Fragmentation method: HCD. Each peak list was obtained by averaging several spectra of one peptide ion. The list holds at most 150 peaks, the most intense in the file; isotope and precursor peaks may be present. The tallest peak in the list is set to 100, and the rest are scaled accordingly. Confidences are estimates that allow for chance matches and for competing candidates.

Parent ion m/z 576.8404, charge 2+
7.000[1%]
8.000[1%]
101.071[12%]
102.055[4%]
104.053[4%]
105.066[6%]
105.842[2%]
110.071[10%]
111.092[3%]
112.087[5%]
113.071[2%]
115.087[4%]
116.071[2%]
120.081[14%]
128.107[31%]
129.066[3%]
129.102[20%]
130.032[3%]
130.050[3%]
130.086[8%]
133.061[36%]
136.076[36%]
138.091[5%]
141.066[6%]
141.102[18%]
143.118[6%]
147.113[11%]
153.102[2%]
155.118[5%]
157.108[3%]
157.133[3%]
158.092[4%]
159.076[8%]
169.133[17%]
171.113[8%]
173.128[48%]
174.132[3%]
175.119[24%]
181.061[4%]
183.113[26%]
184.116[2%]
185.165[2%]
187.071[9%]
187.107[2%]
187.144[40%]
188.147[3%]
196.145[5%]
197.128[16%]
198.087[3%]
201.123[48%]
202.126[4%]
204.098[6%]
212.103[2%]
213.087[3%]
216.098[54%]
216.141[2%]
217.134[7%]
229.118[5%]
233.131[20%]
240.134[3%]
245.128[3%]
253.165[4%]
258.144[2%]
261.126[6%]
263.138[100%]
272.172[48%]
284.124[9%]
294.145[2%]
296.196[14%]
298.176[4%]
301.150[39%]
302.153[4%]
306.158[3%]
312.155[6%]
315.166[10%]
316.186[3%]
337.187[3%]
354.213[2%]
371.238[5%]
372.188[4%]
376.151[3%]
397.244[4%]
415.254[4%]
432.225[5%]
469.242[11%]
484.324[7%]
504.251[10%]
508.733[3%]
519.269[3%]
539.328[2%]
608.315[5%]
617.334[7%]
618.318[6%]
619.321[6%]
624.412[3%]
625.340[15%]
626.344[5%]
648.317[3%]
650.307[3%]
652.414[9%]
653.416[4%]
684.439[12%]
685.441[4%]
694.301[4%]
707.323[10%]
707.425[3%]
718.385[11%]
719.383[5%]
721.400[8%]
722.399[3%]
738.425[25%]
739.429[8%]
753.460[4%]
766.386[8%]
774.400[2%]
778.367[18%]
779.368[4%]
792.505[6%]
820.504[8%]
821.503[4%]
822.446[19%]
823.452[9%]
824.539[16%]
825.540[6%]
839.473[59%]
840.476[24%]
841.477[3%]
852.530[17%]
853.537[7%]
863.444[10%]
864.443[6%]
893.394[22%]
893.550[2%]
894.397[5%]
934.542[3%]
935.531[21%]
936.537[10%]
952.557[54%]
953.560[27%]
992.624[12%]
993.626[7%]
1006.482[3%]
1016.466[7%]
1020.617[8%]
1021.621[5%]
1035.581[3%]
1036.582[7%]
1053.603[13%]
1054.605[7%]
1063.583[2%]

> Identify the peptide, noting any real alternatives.
VTLTLRPAPAN
Probability: 0.99
Competing matches: none found

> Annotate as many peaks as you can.
mz,ion
112.087,immonium R-NH3
133.061,y1
173.128,a2
174.132,a2 M+1
183.113,b2-H2O
184.116,b2-H2O M+1
187.071,y2-NH3
201.123,b2
202.126,b2 M+1
204.098,y2
240.134,int. APA
284.124,y3-NH3
296.196,b3-H2O
298.176,int. TLT-H2O
301.150,y3
302.153,y3 M+1
316.186,int. TLT
337.187,int. PAPA
371.238,int. TLR
372.188,y4
397.244,b4-H2O
415.254,b4
469.242,y5
484.324,int. LTLR
608.315,y6-NH3
625.340,y6
626.344,y6 M+1
684.439,b6
685.441,b6 M+1
721.400,y7-NH3
722.399,y7-NH3 M+1
738.425,y7
739.429,y7 M+1
822.446,y8-NH3
823.452,y8-NH3 M+1
824.539,a8
825.540,a8 M+1
839.473,y8
840.476,y8 M+1
841.477,y8 M+2
852.530,b8
853.537,b8 M+1
934.542,y9-H2O
935.531,y9-NH3
936.537,y9-NH3 M+1
952.557,y9
953.560,y9 M+1
992.624,a10
993.626,a10 M+1
1020.617,b10
1021.621,b10 M+1
1036.582,y10-NH3
1053.603,y10
1054.605,y10 M+1

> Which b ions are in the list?
b2, b4, b6, b8 and b10.